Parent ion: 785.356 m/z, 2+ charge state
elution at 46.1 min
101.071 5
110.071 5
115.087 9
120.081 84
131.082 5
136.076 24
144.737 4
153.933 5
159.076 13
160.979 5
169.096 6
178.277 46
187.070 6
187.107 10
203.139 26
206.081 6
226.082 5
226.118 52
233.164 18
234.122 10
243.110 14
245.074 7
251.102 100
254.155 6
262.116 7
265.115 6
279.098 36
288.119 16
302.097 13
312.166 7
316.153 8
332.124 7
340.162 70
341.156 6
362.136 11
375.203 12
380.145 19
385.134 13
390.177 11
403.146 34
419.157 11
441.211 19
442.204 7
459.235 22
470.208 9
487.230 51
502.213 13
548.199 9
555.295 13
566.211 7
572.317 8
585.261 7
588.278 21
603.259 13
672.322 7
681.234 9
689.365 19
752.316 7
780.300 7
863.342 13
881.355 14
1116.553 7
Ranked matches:
* DYTGEDVTPQNFLA 0.99
Intensity explained: 61%
Protein: Legumain (LGMN, Q99538)
Location: 102-115
Observed mass: 1568.697 Da
Residues whose order the peaks leave open: D1-Y2, G4-E5, P9-F12, L13-A14
Peaks accounted for: {"imm. Q": 101.071, "imm. F": 120.081, "imm. Y": 136.076, "y2": 203.139, "a2": 251.102, "b2": 279.098, "int(TGE)": 288.119, "int(GED)": 302.097, "int(DVT)": 316.153, "int(PQN)": 340.162, "b3-H2O": 362.136, "int(NFL)": 375.203, "b3": 380.145, "int(QNF)": 390.177, "int(TGED)": 403.146, "b4-H2O": 419.157, "int(TPQN)": 441.211, "int(PQNF)": 487.230, "b5-H2O": 548.199, "b5": 566.211, "b6": 681.234, "y6": 689.365, "a7": 752.316, "b7": 780.300, "b8-H2O": 863.342, "b8": 881.355}

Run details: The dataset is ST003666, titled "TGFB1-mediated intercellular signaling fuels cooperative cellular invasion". The sample was taken from Homo sapiens. The sample: material: conditioned medium; strain: follower subpopulation. Proteolysis was carried out with trypsin. Precursors were fragmented using HCD; instrument: Thermo Orbitrap Fusion Lumos Tribrid.